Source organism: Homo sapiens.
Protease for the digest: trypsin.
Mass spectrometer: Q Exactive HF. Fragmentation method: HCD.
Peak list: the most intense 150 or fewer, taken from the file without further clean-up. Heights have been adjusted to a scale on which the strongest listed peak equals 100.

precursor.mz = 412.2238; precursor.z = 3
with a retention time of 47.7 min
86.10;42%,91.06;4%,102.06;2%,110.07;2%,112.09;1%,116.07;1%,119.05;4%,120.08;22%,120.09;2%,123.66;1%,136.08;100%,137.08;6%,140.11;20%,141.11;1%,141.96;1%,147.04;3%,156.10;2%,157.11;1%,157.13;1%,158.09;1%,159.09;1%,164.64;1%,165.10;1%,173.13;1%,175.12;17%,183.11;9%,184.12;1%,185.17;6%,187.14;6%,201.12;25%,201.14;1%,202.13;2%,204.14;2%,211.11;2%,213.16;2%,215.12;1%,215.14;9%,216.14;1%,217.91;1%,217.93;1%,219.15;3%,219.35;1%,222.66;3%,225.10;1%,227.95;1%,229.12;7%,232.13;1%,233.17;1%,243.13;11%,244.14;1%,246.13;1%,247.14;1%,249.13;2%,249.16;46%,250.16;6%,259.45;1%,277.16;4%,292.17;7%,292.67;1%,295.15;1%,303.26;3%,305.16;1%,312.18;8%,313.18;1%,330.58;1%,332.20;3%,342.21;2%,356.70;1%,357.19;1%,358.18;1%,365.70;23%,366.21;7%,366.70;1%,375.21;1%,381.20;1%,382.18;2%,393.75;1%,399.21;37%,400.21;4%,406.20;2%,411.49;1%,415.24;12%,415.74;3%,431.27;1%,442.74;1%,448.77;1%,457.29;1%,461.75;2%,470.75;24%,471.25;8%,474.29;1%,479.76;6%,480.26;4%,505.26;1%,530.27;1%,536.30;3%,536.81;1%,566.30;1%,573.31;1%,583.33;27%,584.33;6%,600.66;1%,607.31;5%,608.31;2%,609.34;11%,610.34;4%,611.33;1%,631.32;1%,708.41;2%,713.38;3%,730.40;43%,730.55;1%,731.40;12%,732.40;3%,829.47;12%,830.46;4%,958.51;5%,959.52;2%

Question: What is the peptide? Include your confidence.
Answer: YIEVFK(prop)SHR
Probability correct: 0.90
Not ruled out: -

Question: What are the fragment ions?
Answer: 175.12 y1+; 312.18 y2+; 399.21 y3+; 583.33 y4+; 292.17 y4++; 730.40 y5+; 365.70 y5++; 829.47 y6+; 415.24 y6++; 958.51 y7+; 479.76 y7++; 536.30 y8++; 277.16 b2+; 406.20 b3+; 505.26 b4+; 157.11 y1-H2O+; 158.09 y1-NH3+; 295.15 y2-NH3+; 381.20 y3-H2O+; 382.18 y3-NH3+; 566.30 y4-NH3+; 713.38 y5-NH3+; 356.70 y5-H2O++; 357.19 y5-NH3++; 470.75 y7-H2O++; 249.16 a2+; 201.12 int. EV-CO; 211.11 int. EV-H2O; 215.14 int. IE-CO; 219.15 int. VF-CO; 225.10 int. SH; 229.12 int. EV; 243.13 int. IE; 247.14 int. VF; 332.20 int. FK(prop); 86.10 imm(L/I); 102.06 imm(E); 110.07 imm(H); 112.09 imm(R-NH3); 120.08 imm(F); 136.08 imm(Y); 137.08 imm(Y) iso1; 202.13 int. EV-CO iso1; 216.14 int. IE-CO iso1; 244.14 int. IE iso1; 250.16 a2+ iso1; 292.67 y4++ iso1; 313.18 y2+ iso1; 366.21 y5++ iso1; 366.70 y5++ iso2; 400.21 y3+ iso1; 415.74 y6++ iso1; 471.25 y7-H2O++ iso1; 480.26 y7++ iso1; 584.33 y4+ iso1; 731.40 y5+ iso1; 732.40 y5+ iso2; 959.52 y7+ iso1